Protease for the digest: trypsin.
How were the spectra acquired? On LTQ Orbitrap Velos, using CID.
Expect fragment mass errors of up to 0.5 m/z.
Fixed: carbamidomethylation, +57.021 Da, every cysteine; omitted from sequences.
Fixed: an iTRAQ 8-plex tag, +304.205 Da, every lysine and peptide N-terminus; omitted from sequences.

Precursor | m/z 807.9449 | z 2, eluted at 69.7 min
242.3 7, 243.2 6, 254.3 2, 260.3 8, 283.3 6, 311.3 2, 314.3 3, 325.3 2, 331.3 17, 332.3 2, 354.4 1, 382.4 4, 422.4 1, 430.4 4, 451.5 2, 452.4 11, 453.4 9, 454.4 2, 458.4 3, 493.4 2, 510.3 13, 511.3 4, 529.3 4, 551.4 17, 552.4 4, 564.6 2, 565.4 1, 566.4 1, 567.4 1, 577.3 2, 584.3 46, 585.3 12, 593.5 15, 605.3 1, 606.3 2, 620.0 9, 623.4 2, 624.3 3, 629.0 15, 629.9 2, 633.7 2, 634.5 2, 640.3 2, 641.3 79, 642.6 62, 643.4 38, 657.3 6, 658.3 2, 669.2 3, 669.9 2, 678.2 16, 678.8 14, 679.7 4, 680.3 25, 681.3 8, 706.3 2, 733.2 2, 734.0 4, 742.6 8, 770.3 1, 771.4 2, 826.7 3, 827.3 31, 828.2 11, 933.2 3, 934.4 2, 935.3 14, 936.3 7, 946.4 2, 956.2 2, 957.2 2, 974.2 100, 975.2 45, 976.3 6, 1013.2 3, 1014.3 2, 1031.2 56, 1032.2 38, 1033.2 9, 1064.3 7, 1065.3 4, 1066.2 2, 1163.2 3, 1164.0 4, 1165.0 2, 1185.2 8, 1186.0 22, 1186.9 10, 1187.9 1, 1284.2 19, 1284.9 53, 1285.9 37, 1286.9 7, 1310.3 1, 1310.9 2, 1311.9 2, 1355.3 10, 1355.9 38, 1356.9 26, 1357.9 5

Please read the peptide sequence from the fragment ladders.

The precursor ion (m/z 807.9449, charge 2+) has a neutral mass of 1613.875 Da.

Here is the y series, read from the C-terminus and starting from water plus a proton (19.018):
y2 260.3: +241.3 = a gap that fits L/I + Q (order open)
y3 331.3: +71.0 = A
y4 430.4: +99.1 = V
y6 584.3: +153.9 = a gap that fits G + P (order open)
y7 641.3: +57.0 = G
y9 935.3: +294.0 = a gap that fits F + F, or F + M(+15.99), or M + Y, or M(+15.99) + M(+15.99) (order open)
Last y ion to MH+: 679.6 = a gap, not read here

b ions in order from the N-terminus, measured from a proton (1.007):
b1 452.4: +451.4 = F with the terminal +304.21
b2 551.4: +99.0 = V
b3 680.3: +128.9 = E
b4 827.3: +147.0 = F
b5 974.2: +146.9 = F
b ion 1284.9: +310.7 = a gap, not read here
b ion 1355.9: +71.0 = A
From the last b ion to the whole peptide (MH+, less water): 241.0 = a gap that fits L/I + Q (order open)

Result: FVEFFG<153.9>VA<241.3>, incomplete where a mass is shown.

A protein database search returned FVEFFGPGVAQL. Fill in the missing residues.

Gap 153.9 -> PG (154.074)
Gap 241.3 -> QL (241.143)
The whole peptide comes to 1613.876 Da, against 1613.875 measured.

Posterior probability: 0.99
Explained peaks: y2+ at 260.3 | y3+ at 331.3 | y4+ at 430.4 | b1+ at 452.4 | b2+ at 551.4 | b2+ isotope at 552.4 | y6+ at 584.3 | y6+ isotope at 585.3 | y7-NH3+ at 624.3 | y7+ at 641.3 | b3+ at 680.3 | b3+ isotope at 681.3 | b4+ at 827.3 | b4+ isotope at 828.2 | y9+ at 935.3 | y9+ isotope at 936.3 | b5+ at 974.2 | b5+ isotope at 975.2 | b9+ at 1284.9 | b9+ isotope at 1285.9 | b10+ at 1355.9 | b10+ isotope at 1356.9